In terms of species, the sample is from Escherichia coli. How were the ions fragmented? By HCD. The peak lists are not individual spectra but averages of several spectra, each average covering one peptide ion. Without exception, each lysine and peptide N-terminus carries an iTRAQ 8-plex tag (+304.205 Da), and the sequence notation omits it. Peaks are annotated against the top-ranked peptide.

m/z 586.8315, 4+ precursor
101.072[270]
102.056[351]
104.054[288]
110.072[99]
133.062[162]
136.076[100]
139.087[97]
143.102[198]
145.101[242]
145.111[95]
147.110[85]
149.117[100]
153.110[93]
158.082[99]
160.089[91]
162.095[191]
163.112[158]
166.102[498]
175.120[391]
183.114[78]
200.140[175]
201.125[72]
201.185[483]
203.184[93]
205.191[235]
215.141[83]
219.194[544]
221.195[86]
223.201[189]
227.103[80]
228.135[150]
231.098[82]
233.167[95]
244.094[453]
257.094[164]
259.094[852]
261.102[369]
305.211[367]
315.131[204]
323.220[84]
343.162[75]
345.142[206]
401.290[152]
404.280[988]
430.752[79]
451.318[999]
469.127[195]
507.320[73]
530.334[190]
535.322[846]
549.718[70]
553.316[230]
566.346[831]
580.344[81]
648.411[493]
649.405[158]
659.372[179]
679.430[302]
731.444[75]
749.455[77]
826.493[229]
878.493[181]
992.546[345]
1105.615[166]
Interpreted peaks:
mz,ion
451.32,y1 +K
566.35,y2 +D
679.43,y3 +L
826.49,y4 +F
404.28,b1 +V
535.32,b2 +M
648.41,b3 +I
749.46,b4 +T
878.49,b5 +E
992.55,b6 +N
1105.62,b7 +L
731.44,b4-H2O
507.32,a2
315.13,int DQA
343.16,int VDQ
345.14,int TEN
101.07,immonium Q
102.06,immonium E
104.05,immonium M
305.21,tag ion
649.41,b3 13C
Call: VMITENLVDQAFLDK (0.99)
Mods: only the fixed ones | Chemical formula: C91[13C]14H174N24[15N]2O31S | Species: Escherichia coli